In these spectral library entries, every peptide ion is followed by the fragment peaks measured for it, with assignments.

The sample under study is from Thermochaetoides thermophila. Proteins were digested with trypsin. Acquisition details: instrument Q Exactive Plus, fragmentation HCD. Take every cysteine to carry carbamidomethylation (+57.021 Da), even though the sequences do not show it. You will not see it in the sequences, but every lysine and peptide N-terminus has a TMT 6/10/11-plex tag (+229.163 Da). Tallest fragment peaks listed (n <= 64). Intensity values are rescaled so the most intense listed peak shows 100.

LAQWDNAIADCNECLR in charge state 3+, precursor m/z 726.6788
  mz=110.071 int=3
  mz=157.133 int=3
  mz=159.091 int=22 [immonium W]
  mz=173.469 int=11
  mz=175.118 int=13 [y1]
  mz=186.087 int=4 [NA internal]
  mz=198.076 int=7
  mz=230.077 int=7 [DN internal]
  mz=230.170 int=11 [cleaved tag]
  mz=248.180 int=10
  mz=255.096 int=5
  mz=285.086 int=3
  mz=288.202 int=4 [y2]
  mz=302.113 int=8 [WD internal]
  mz=343.253 int=7 [b1]
  mz=376.275 int=10
  mz=399.127 int=4
  mz=404.123 int=3 [CNE internal]
  mz=414.290 int=17 [b2]
  mz=416.155 int=6 [WDN internal]
  mz=433.296 int=11
  mz=448.233 int=10 [y3]
  mz=479.252 int=4
  mz=486.235 int=8
  mz=499.729 int=4
  mz=505.766 int=4
  mz=514.771 int=52
  mz=528.779 int=13
  mz=529.280 int=16
  mz=532.364 int=4
  mz=542.349 int=67 [b3]
  mz=542.776 int=3
  mz=548.803 int=4
  mz=577.272 int=5 [y4]
  mz=583.972 int=7
  mz=633.413 int=10
  mz=649.371 int=3
  mz=682.687 int=3
  mz=691.316 int=11 [y5]
  mz=714.396 int=7
  mz=729.894 int=7
  mz=745.414 int=4
  mz=755.108 int=4
  mz=778.454 int=7
  mz=811.427 int=6
  mz=840.817 int=4
  mz=843.454 int=37 [b5]
  mz=851.348 int=32 [y6]
  mz=874.464 int=7
  mz=875.457 int=12
  mz=948.491 int=4
  mz=949.357 int=4
  mz=957.497 int=31 [b6]
  mz=966.375 int=44 [y7]
  mz=987.547 int=9
  mz=988.547 int=10
  mz=1000.540 int=10 [a7]
  mz=1019.405 int=5 [y8-H2O]
  mz=1020.392 int=6 [y8-NH3]
  mz=1028.535 int=50 [b7]
  mz=1037.412 int=100 [y8]
  mz=1141.615 int=4 [b8]
  mz=1150.495 int=22 [y9]
  mz=1221.528 int=4 [y10]
P(correct): 0.99

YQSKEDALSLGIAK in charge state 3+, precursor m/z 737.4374
  mz=110.071 int=9
  mz=136.075 int=9 [immonium Y]
  mz=159.091 int=22
  mz=173.471 int=13
  mz=175.119 int=8
  mz=230.170 int=70 [cleaved tag]
  mz=248.180 int=25
  mz=284.123 int=10
  mz=284.686 int=10
  mz=345.196 int=18
  mz=373.226 int=11
  mz=376.275 int=59 [y1]
  mz=377.238 int=9
  mz=387.224 int=10
  mz=393.232 int=11 [b1]
  mz=447.312 int=52 [y2]
  mz=473.326 int=8
  mz=491.302 int=13
  mz=504.332 int=8
  mz=528.782 int=16
  mz=544.365 int=13
  mz=547.816 int=10 [b5++]
  mz=560.396 int=12 [y3]
  mz=575.371 int=9
  mz=604.827 int=11
  mz=605.328 int=100 [b6++]
  mz=617.417 int=57 [y4]
  mz=619.361 int=26
  mz=628.813 int=10
  mz=640.846 int=42 [b7++]
  mz=683.392 int=14
  mz=690.397 int=12
  mz=697.389 int=43 [b8++]
  mz=707.429 int=8
  mz=718.429 int=17
  mz=720.376 int=19
  mz=726.902 int=7
  mz=727.412 int=8
  mz=728.885 int=11
  mz=730.501 int=22 [y5]
  mz=731.431 int=16 [prec-H2O+++]
  mz=731.903 int=14 [b9-H2O++]
  mz=732.398 int=14 [b9-NH3++]
  mz=740.905 int=46 [b9++]
  mz=759.419 int=34
  mz=764.449 int=13
  mz=773.441 int=16
  mz=788.440 int=10 [b10-H2O++]
  mz=797.446 int=24 [b10++]
  mz=817.534 int=40 [y6]
  mz=825.958 int=45 [b11++]
  mz=845.507 int=10 [y12++]
  mz=882.500 int=17 [b12++]
  mz=909.541 int=12 [y13++]
  mz=918.020 int=9 [b13++]
  mz=918.533 int=12
  mz=930.618 int=12 [y7]
  mz=956.476 int=9
  mz=991.073 int=20
  mz=1001.654 int=40 [y8]
  mz=1018.580 int=8
  mz=1026.591 int=23
  mz=1027.090 int=73
  mz=1128.618 int=13
P(correct): 0.99

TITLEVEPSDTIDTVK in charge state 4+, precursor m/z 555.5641
  mz=110.071 int=3
  mz=120.080 int=5
  mz=157.096 int=3 [PS-CO internal]
  mz=173.128 int=6 [TV-CO internal]
  mz=173.470 int=8
  mz=185.092 int=6 [PS internal]
  mz=189.086 int=4 [DT-CO internal]
  mz=201.123 int=6 [TV internal]
  mz=217.081 int=5 [DT internal]
  mz=229.118 int=9 [EV internal]
  mz=230.170 int=10 [cleaved tag]
  mz=243.133 int=3 [LE internal]
  mz=248.180 int=3
  mz=282.107 int=6 [PSD-H2O internal]
  mz=286.102 int=4 [SDT-H2O internal]
  mz=300.118 int=14 [PSD internal]
  mz=304.113 int=4 [SDT internal]
  mz=331.217 int=6 [b1]
  mz=347.215 int=3
  mz=373.170 int=3
  mz=375.272 int=4
  mz=376.274 int=92 [y1]
  mz=383.155 int=14
  mz=394.240 int=3 [y5-NH3++]
  mz=401.165 int=16 [PSDT internal]
  mz=444.301 int=10 [b2]
  mz=447.310 int=4
  mz=475.343 int=34 [y2]
  mz=486.255 int=4
  mz=494.187 int=5
  mz=496.238 int=4
  mz=501.322 int=3
  mz=512.197 int=6
  mz=514.250 int=4 [PSDTI internal]
  mz=526.263 int=3
  mz=527.338 int=14 [b3-H2O]
  mz=545.348 int=31 [b3]
  mz=561.815 int=3
  mz=576.390 int=30 [y3]
  mz=593.828 int=8 [y9-H2O++]
  mz=602.834 int=7 [y9++]
  mz=611.265 int=5
  mz=629.276 int=11 [PSDTID internal]
  mz=630.438 int=3 [a4]
  mz=640.422 int=6 [b4-H2O]
  mz=649.889 int=4
  mz=658.432 int=38 [b4]
  mz=664.385 int=3
  mz=673.406 int=16 [y4-H2O]
  mz=690.414 int=3
  mz=691.417 int=55 [y4]
  mz=712.315 int=4
  mz=753.400 int=4
  mz=754.906 int=7
  mz=759.481 int=5 [a5]
  mz=786.483 int=7
  mz=787.475 int=100 [b5]
  mz=804.501 int=8 [y5]
  mz=886.543 int=28 [b6]
  mz=905.550 int=3 [y6]
  mz=997.573 int=3 [b7-H2O]
  mz=1015.585 int=44 [b7]
  mz=1020.580 int=3 [y7]
  mz=1107.604 int=3 [y8]
P(correct): 0.99

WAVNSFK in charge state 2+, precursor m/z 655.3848
  mz=110.071 int=8
  mz=173.149 int=6
  mz=173.460 int=3
  mz=173.470 int=18
  mz=175.156 int=3
  mz=176.159 int=4
  mz=188.159 int=5
  mz=229.166 int=3
  mz=230.169 int=96 [cleaved tag]
  mz=242.149 int=3
  mz=248.179 int=3
  mz=376.274 int=27 [y1]
  mz=378.715 int=3
  mz=379.217 int=3
  mz=388.254 int=15 [a1]
  mz=416.248 int=44 [b1]
  mz=442.744 int=4
  mz=459.290 int=6 [a2]
  mz=471.255 int=14
  mz=471.755 int=17
  mz=487.285 int=44 [b2]
  mz=490.322 int=8
  mz=501.838 int=3
  mz=523.342 int=17 [y2]
  mz=523.781 int=3
  mz=537.276 int=3
  mz=558.362 int=5 [a3]
  mz=586.353 int=30 [b3]
  mz=593.898 int=3
  mz=594.400 int=5
  mz=610.375 int=20 [y3]
  mz=627.378 int=3
  mz=628.382 int=3
  mz=632.878 int=3
  mz=645.413 int=11
  mz=646.873 int=22 [prec-NH3++]
  mz=672.404 int=3 [a4]
  mz=679.453 int=4
  mz=679.953 int=4
  mz=700.397 int=18 [b4]
  mz=707.392 int=6 [y4-NH3]
  mz=714.971 int=5
  mz=715.469 int=6
  mz=723.414 int=3
  mz=724.418 int=53 [y4]
  mz=759.431 int=4 [a5]
  mz=772.514 int=3
  mz=787.427 int=16 [b5]
  mz=823.486 int=42 [y5]
  mz=893.520 int=5
  mz=894.523 int=72 [y6]
  mz=906.496 int=5 [a6]
  mz=916.485 int=4 [b6-H2O]
  mz=934.497 int=12 [b6]
  mz=951.512 int=3
  mz=952.507 int=8
  mz=1063.576 int=3
  mz=1080.601 int=31
  mz=1134.616 int=6
  mz=1135.615 int=9
  mz=1137.620 int=9
  mz=1151.637 int=28
  mz=1152.638 int=100
  mz=1155.646 int=95
P(correct): 0.99

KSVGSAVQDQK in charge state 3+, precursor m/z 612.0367
  mz=110.071 int=13
  mz=173.464 int=15
  mz=175.118 int=33
  mz=230.170 int=59 [cleaved tag]
  mz=248.180 int=46
  mz=301.207 int=11
  mz=355.069 int=22
  mz=357.068 int=12
  mz=373.269 int=11
  mz=376.274 int=25 [y1]
  mz=387.267 int=8 [b3++]
  mz=401.269 int=13
  mz=459.294 int=19 [b5++]
  mz=480.814 int=12
  mz=488.615 int=14
  mz=494.296 int=71
  mz=494.811 int=36 [b6++]
  mz=504.333 int=37 [y2]
  mz=515.304 int=35
  mz=544.347 int=26 [b7++]
  mz=563.329 int=9
  mz=589.867 int=45
  mz=590.369 int=52
  mz=597.333 int=10
  mz=598.368 int=11
  mz=601.839 int=12
  mz=602.858 int=32
  mz=605.996 int=29
  mz=606.362 int=19 [prec-NH3+++]
  mz=607.027 int=18
  mz=608.379 int=22 [b8++]
  mz=619.360 int=32 [y3]
  mz=660.355 int=34
  mz=665.882 int=59 [b9++]
  mz=707.430 int=20
  mz=717.872 int=8
  mz=718.333 int=24
  mz=722.413 int=16
  mz=730.395 int=8 [y4-NH3]
  mz=747.420 int=30 [y4]
  mz=756.925 int=10
  mz=757.431 int=14
  mz=765.927 int=11
  mz=767.406 int=17
  mz=784.909 int=10
  mz=802.918 int=17
  mz=816.452 int=9
  mz=821.468 int=16
  mz=830.446 int=37
  mz=831.425 int=11
  mz=831.940 int=9
  mz=832.464 int=8
  mz=838.438 int=30
  mz=838.935 int=88
  mz=840.437 int=100
  mz=846.487 int=11 [y5]
  mz=847.422 int=50
  mz=988.616 int=9 [b6]
  mz=1022.604 int=8
  mz=1061.579 int=12 [y8]
  mz=1064.609 int=10
  mz=1065.612 int=12
  mz=1067.614 int=10
  mz=1087.686 int=9 [b7]
P(correct): 0.99

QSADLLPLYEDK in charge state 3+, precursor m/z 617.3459
  mz=110.071 int=3
  mz=120.080 int=3
  mz=136.075 int=14 [immonium Y]
  mz=159.091 int=1
  mz=173.464 int=3
  mz=183.149 int=29 [LP-CO internal]
  mz=211.144 int=22 [LP internal]
  mz=230.170 int=13 [cleaved tag]
  mz=248.180 int=10
  mz=249.159 int=2 [LY-CO internal]
  mz=265.117 int=3 [YE-CO internal]
  mz=277.154 int=1 [LY internal]
  mz=293.112 int=4 [YE internal]
  mz=316.165 int=2
  mz=330.269 int=1
  mz=358.228 int=4 [b1]
  mz=372.707 int=2
  mz=374.207 int=5 [PLY internal]
  mz=375.271 int=1
  mz=376.274 int=33 [y1]
  mz=392.205 int=1 [y4++]
  mz=429.247 int=2
  mz=445.259 int=3 [b2]
  mz=459.312 int=1
  mz=473.324 int=2
  mz=477.775 int=1
  mz=488.270 int=1 [y6-H2O++]
  mz=489.359 int=2
  mz=490.298 int=1
  mz=491.301 int=32 [y2]
  mz=497.275 int=15 [y6++]
  mz=503.247 int=2 [PLYE internal]
  mz=516.296 int=4 [b3]
  mz=546.381 int=1
  mz=559.339 int=1
  mz=602.334 int=5 [y3-H2O]
  mz=602.389 int=1
  mz=602.722 int=2
  mz=619.341 int=2
  mz=620.344 int=44 [y3]
  mz=630.321 int=4
  mz=631.323 int=85 [b4]
  mz=716.412 int=6 [a5]
  mz=716.486 int=2
  mz=720.357 int=2
  mz=743.409 int=5
  mz=744.407 int=100 [b5]
  mz=765.394 int=3 [y4-H2O]
  mz=782.402 int=3
  mz=783.407 int=69 [y4]
  mz=829.496 int=9 [a6]
  mz=839.482 int=1 [b6-H2O]
  mz=856.490 int=4
  mz=857.491 int=78 [b6]
  mz=861.527 int=1
  mz=896.491 int=19 [y5]
  mz=954.541 int=2 [b7]
  mz=975.532 int=2 [y6-H2O]
  mz=992.537 int=1
  mz=993.543 int=37 [y6]
  mz=1039.633 int=1 [a8]
  mz=1048.651 int=1
  mz=1049.655 int=1
  mz=1067.628 int=6 [b8]
P(correct): 0.99